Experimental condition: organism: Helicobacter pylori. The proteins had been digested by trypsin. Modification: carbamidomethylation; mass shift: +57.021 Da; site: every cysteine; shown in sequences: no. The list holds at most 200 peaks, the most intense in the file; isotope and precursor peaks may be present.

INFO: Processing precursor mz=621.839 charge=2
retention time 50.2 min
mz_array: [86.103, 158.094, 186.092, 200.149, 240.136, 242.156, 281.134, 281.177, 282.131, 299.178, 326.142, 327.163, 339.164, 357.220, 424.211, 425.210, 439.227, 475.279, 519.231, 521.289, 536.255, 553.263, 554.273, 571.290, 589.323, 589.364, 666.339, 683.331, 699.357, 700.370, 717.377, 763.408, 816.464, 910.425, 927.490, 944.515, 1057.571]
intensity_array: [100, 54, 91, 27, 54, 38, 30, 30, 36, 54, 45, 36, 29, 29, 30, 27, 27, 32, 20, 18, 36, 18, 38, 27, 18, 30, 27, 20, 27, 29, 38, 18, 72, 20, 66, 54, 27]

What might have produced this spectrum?
#1 NAIQVQNTLNK: 99%

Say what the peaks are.
475.28 (y4), 589.32 (y5), 717.38 (y6), 816.46 (y7), 944.52 (y8), 1057.57 (y9), 699.36 (y6-18), 700.37 (y6-17), 927.49 (y8-17), 158.09 (a2)

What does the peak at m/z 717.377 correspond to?
m/z: 717.377 | Ion: y6 | Description: the last 6 residues (QNTLNK), charge 1+

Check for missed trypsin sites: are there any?
No site was missed.